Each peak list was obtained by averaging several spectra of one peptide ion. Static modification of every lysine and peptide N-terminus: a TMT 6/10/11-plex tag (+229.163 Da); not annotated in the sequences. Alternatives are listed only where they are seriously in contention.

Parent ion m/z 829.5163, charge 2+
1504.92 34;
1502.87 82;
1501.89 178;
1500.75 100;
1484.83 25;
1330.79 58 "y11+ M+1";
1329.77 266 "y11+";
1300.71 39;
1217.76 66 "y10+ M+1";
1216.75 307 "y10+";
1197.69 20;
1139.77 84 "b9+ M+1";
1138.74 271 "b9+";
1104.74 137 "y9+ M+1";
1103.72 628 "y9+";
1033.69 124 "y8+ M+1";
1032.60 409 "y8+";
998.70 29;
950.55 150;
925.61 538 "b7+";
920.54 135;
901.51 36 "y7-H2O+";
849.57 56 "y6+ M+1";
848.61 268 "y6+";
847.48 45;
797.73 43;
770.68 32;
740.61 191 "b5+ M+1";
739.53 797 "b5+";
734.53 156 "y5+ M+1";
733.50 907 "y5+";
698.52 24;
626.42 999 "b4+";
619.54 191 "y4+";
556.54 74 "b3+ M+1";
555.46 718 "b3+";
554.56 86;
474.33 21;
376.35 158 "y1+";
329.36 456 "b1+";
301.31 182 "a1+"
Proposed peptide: VLIALADNVGSK
How sure: near certain
Explained intensity: 89% | Backbone bonds with an ion: 10 of 11 | Protein match: Large ribosomal subunit protein uL10 (RP-P0, O24573)

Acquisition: The biological material was derived from Zea mays. Fragmentation method: CID. Fragments were measured at unit resolution, so match them within 0.5 m/z.